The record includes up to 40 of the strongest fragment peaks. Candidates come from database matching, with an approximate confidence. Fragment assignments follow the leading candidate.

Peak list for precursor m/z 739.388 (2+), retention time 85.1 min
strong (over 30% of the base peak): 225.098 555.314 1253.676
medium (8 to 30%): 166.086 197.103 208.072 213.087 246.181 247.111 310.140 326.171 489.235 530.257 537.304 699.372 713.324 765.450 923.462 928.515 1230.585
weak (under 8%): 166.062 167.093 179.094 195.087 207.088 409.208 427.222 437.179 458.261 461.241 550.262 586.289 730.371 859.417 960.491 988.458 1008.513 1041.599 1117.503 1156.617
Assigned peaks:
- a2, 197.103
- b2-H2O, 207.088
- internal PD, 213.087
- b2, 225.098
- y2, 246.181
- internal PPD, 310.140
- internal PDI, 326.171
- internal PPDV, 409.208
- b4, 437.179
- y4, 458.261
- internal PDIY, 489.235
- y5-H2O, 537.304
- b5, 550.262
- y5, 555.314
- internal PDIYP, 586.289
- internal PDIYPI, 699.372
- b6, 713.324
- y7, 765.450
- b8, 923.462
- y8, 928.515
- y9, 1041.599
- y10, 1156.617
- y11, 1253.676
Candidates:
* SHPDIYPIPPDVK: 99%
Chemical formula: C69H104N16O20
Bond coverage: 8 of 12
Species: Aquifex aeolicus
Order not shown by the fragments: S1-H2, P7-I8, P10-D11, V12-K13

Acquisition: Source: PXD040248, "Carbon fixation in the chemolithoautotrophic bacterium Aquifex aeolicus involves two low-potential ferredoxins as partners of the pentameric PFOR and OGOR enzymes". Sample source (organism): Aquifex aeolicus. Recorded for this sample: strain: VF5; material: cells; medium: SME mineral medium with thiosulfate under H2/CO2; time: late exponential phase; extract: total protein extract (5% SDS), S-Trap digestion. The protease here was trypsin. Fragmentation was carried out by HCD, with Q Exactive as the instrument.